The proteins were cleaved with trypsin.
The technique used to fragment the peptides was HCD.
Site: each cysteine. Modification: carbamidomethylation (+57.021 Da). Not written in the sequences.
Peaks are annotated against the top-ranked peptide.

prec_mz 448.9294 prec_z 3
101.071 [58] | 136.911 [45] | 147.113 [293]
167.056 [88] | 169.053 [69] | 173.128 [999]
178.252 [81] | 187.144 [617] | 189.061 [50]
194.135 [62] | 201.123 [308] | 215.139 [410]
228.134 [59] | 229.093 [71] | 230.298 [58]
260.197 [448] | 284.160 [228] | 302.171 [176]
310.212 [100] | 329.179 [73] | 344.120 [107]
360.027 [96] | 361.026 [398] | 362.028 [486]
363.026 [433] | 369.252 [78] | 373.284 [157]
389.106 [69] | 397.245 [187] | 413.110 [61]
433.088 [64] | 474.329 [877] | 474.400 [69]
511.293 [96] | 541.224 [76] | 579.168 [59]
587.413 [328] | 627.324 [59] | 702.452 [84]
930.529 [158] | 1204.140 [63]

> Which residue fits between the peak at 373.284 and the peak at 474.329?
A difference of 101.045 is observed; it matches threonine (T), residue mass 101.048.

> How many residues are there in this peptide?
12 residues in total.

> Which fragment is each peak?
147.11 y1; 260.20 y2; 373.28 y3; 187.14 y3^2; 474.33 y4; 587.41 y5; 930.53 y8; 201.12 b2; 302.17 b3; 284.16 b3-18; 397.25 b4-18; 511.29 b5-18; 173.13 a2; 215.14 internal LT; 228.13 internal IN; 229.09 internal NN; 344.12 internal NND

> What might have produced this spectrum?
SLTINNDITLLK, 99%

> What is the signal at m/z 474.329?
The peak at m/z 474.329 comes from y4, that is, the last 4 residues (TLLK), charge 1+.

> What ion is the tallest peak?
The peak at m/z 173.128 is assigned to a2, which represents the first 2 residues (SL), charge 1+, minus CO.

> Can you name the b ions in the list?
b2 and b3.